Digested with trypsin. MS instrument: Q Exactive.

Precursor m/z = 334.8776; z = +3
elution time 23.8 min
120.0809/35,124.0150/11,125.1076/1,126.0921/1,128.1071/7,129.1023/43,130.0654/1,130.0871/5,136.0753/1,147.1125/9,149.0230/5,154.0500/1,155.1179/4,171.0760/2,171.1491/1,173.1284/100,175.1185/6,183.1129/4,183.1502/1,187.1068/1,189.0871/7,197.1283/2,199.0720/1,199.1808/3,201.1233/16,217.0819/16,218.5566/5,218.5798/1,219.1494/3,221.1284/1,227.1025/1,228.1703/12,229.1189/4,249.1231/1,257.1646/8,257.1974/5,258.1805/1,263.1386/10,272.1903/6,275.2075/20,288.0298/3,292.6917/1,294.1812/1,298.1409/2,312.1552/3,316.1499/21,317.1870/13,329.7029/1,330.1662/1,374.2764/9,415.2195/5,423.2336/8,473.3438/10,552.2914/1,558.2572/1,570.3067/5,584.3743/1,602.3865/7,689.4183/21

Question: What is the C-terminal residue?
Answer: Lysine, i.e. K.

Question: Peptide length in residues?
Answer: 9 amino acid residues.

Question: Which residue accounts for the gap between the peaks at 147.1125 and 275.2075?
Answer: The observed gap, 128.0950, agrees with the residue mass of lysine (K), 128.0950.

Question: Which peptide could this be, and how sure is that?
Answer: SLLSEVVKK
Confidence: 99%

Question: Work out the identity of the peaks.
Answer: 129.1023 y(1)-18, 130.0871 y(1)-17, 147.1125 y(1), 173.1284 a(2), 183.1129 b(2)-18, 189.0871 int SE-28, 199.0720 int SE-18, 201.1233 b(2), 217.0819 int SE, 228.1703 int VK, 229.1189 int EV, 257.1974 y(2)-18, 258.1805 y(2)-17, 275.2075 y(2), 292.6917 y(5)-18^2, 298.1409 int SEV-18, 312.1552 int LSE-18, 316.1499 int SEV, 330.1662 int LSE, 374.2764 y(3), 415.2195 int SEVV, 473.3438 y(4), 584.3743 y(5)-18, 602.3865 y(5), 689.4183 y(6)

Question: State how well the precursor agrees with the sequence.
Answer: The error is -1.1 ppm relative to the theoretical m/z of 334.8780.

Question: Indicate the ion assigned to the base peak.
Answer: That's a(2) at m/z 173.1284, in other words the first 2 residues (SL), charge 1+, minus CO.

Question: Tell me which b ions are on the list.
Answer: b2.